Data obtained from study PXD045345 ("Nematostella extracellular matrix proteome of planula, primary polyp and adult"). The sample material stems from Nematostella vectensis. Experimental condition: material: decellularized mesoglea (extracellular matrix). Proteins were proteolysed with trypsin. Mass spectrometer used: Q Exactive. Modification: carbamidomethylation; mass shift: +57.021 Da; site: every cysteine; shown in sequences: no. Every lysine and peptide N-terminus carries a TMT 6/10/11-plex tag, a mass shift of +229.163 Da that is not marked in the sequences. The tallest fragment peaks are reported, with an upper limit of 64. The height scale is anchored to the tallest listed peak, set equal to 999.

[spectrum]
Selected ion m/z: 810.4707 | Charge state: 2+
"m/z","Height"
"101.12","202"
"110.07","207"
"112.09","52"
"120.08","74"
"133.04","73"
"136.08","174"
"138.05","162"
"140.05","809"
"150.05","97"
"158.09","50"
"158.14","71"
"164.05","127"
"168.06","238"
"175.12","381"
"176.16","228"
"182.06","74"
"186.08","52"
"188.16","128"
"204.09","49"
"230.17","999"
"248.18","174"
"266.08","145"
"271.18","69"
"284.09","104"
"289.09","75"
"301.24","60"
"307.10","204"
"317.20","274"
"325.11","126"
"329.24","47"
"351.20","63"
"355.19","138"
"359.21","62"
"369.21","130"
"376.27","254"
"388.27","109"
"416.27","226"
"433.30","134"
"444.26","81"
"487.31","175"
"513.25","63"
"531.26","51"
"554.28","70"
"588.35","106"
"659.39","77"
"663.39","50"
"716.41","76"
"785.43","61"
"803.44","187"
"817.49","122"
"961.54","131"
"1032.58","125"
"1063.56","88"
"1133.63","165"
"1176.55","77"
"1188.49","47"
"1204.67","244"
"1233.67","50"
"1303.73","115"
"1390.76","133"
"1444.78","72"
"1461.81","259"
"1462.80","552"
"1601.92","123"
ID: SVATAGSPYIGVLR
Probability correct: 99%
Mods: only the fixed ones
Formula: C70[13C]4H123N18[15N]O21
Calculated monoisotopic mass: 1618.9245 Da
Mass error: +1.4 ppm
Cleavages seen: 10 of 13
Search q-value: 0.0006
Measured neutral mass: 1618.927 Da
Order not fixed by the main ion series: P8-Y9, I10-G11, V12-L13
Peak annotations: y1+ = 175.12, y7+ = 817.49, y9+ = 961.54, y10+ = 1032.58, y11+ = 1133.63, y12+ = 1204.67, y13+ = 1303.73, b1+ = 317.20, b2+ = 416.27, b3+ = 487.31, b4+ = 588.35, b5+ = 659.39, b6+ = 716.41, b7+ = 803.44, b9+ = 1063.56, b11+ = 1233.67, y1-NH3+ = 158.09, y2-NH3+ = 271.18, b7-H2O+ = 785.43, a2+ = 388.27, Imm-R-NH3 = 112.09, Imm-Y = 136.08, whole tag = 230.17